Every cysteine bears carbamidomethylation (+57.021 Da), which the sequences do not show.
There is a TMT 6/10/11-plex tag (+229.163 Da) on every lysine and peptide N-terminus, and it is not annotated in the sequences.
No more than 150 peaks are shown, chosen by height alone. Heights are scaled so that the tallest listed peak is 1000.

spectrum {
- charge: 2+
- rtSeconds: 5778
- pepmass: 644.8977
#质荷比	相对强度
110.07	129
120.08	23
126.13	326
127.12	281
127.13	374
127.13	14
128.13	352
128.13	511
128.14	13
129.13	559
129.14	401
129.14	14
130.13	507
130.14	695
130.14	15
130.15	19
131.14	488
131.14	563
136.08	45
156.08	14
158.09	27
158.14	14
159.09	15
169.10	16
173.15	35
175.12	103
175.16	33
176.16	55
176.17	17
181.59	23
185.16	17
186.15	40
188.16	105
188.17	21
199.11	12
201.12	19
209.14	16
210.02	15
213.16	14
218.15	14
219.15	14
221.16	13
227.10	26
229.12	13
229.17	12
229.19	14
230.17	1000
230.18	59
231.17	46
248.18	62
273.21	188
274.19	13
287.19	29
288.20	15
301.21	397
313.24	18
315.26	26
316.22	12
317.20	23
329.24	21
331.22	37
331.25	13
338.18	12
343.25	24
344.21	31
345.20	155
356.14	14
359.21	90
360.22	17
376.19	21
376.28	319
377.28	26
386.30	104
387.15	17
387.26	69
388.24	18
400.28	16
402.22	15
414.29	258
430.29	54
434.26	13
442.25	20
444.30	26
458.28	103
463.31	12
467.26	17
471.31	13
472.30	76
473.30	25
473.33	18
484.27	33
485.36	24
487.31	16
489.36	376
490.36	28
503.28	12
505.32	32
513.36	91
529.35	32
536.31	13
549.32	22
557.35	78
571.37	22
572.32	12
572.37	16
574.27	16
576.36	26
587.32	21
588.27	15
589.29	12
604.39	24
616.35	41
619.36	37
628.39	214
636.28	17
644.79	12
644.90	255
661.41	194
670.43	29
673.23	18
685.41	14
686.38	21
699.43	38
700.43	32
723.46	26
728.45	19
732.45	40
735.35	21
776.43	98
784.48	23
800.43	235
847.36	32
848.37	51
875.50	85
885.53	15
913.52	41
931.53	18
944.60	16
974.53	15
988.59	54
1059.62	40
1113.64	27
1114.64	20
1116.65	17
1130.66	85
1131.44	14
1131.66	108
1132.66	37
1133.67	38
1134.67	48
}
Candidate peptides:
1) DLVLNEK (confidence 90%)
PTMs: only the fixed ones
Formula: C52[13C]8H103N11[15N]2O17
Calculated mass: 1287.7804 Da
Error: +0.3 ppm
Matched intensity: 59%
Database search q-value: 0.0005
Protein: Ribosome assembly protein METTL17, mitochondrial (METTL17, A0A8D0QKK9)
Organism: Sus scrofa
Stretches of unproven order: none
Identified fragments: 126.13 [tag reporter], 127.12 [tag reporter], 127.13 [tag reporter], 127.13 [tag reporter], 128.13 [tag reporter], 128.13 [tag reporter], 128.14 [tag reporter], 129.13 [tag reporter], 129.14 [tag reporter], 129.14 [tag reporter], 130.13 [tag reporter], 130.14 [tag reporter], 130.14 [tag reporter], 130.15 [tag reporter], 131.14 [tag reporter], 131.14 [tag reporter], 230.17 [cleaved tag], 231.17 [cleaved tag 13C], 317.20 [a1], 345.20 [b1], 376.28 [y1], 377.28 [y1 13C], 430.29 [a2], 458.28 [b2], 487.31 [y2-H2O], 505.32 [y2], 529.35 [a3], 557.35 [b3], 619.36 [y3], 644.90 [prec^2], 670.43 [b4], 732.45 [y4], 784.48 [b5], 885.53 [a6], 913.52 [b6], 944.60 [y6]

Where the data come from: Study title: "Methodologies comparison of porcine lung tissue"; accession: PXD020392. The sample was obtained from Sus scrofa domesticus. Conditions of this sample: material: lung tissue; tmt mix: control and hydrogen sulfide inhalation lung samples; fraction: fraction 4. Enzyme: trypsin. Fragment spectra were generated by HCD and measured on Orbitrap Fusion Lumos.